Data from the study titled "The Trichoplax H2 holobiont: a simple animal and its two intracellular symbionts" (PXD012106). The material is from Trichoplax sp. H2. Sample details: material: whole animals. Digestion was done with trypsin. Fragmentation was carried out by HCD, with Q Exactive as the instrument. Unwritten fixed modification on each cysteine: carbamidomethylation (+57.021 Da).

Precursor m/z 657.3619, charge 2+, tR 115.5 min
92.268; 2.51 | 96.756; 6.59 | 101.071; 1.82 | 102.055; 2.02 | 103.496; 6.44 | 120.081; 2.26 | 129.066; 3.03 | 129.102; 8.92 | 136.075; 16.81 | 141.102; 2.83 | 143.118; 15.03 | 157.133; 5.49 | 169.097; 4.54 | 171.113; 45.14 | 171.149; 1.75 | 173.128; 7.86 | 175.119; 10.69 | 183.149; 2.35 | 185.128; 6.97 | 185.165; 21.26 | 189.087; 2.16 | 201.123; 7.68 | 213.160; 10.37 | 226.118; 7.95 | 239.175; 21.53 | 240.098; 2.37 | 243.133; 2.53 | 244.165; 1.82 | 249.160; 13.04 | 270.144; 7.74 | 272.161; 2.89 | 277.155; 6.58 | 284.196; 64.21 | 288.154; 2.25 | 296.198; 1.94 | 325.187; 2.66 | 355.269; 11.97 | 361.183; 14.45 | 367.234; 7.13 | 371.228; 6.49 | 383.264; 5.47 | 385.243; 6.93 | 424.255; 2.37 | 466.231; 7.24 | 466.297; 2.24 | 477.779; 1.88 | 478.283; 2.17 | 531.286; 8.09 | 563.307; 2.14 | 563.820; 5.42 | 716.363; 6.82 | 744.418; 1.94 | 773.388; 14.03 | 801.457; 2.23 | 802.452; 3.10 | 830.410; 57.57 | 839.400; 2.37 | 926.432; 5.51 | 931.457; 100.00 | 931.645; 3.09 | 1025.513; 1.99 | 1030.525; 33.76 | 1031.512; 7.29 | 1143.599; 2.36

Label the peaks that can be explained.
[(931.457, "y10"), (284.196, "b3"), (830.410, "y9"), (171.113, "b2"), (1030.525, "y11"), (185.165, "int(IV-CO)"), (143.118, "a2"), (361.183, "y3"), (773.388, "y8"), (355.269, "a4"), (175.119, "y1"), (213.160, "int(IV)"), (531.286, "y5"), (173.128, "int(VT-CO)"), (201.123, "int(VT)"), (466.231, "y10++"), (185.128, "int(AI)"), (385.243, "int(AIVT)"), (716.363, "y7"), (371.228, "int(IVTG)"), (157.133, "int(AI-CO)"), (383.264, "b4"), (1143.599, "y12"), (466.297, "b5-H2O"), (563.307, "y12-H2O++"), (102.055, "imm. E"), (101.071, "imm. Q")]

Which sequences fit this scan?
VAIVTGGGQGIGER
Confidence in the match: 0.99